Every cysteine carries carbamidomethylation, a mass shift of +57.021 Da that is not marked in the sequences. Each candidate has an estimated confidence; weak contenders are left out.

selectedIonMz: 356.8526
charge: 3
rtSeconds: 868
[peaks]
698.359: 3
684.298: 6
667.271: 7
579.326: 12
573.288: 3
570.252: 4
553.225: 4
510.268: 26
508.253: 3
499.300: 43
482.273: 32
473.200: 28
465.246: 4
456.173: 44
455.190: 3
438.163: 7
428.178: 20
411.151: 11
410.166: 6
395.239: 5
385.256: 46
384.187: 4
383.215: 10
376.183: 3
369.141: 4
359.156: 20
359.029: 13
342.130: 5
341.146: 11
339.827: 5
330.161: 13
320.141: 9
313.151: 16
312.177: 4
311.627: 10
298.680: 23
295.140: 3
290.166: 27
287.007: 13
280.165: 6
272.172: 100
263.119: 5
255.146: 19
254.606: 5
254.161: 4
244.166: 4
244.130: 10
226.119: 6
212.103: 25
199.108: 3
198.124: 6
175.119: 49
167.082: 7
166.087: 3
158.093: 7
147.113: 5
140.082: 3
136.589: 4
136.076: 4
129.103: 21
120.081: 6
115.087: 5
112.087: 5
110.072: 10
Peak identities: [(175.119, "y1 +R"), (272.172, "y2 +P"), (136.589, "y2(2+)"), (385.256, "y3 +L"), (499.300, "y4 +N"), (298.680, "y5(2+) +P"), (244.130, "b2 +KD"), (359.156, "b3 +D"), (473.200, "b4 +N"), (570.252, "b5 +P"), (684.298, "b6 +N"), (158.093, "y1-17"), (254.161, "y2-18"), (255.146, "y2-17"), (482.273, "y4-17"), (579.326, "y5-17"), (290.166, "y5-17(2+)"), (226.119, "b2-18"), (341.146, "b3-18"), (342.130, "b3-17"), (455.190, "b4-18"), (456.173, "b4-17"), (553.225, "b5-17"), (667.271, "b6-17"), (212.103, "internal NP"), (112.087, "imm(R-17)")]
Best match: KDDNPNLPR
Probability: 99%
Modified residues: none
Calculated mass: 1067.5360 Da
Backbone bonds with an ion: 7 of 8
Source protein: Albumin (ALB, P02768)
Position in protein: 130-138

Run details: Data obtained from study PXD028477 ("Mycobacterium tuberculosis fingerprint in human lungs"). Organisms in this study: Homo sapiens and Mycobacterium tuberculosis H37Rv. Sample details: material: exhaled breath condensate; extract: total protein, trypsin digest. For digestion, trypsin was used. MS/MS acquired on Q Exactive HF-X.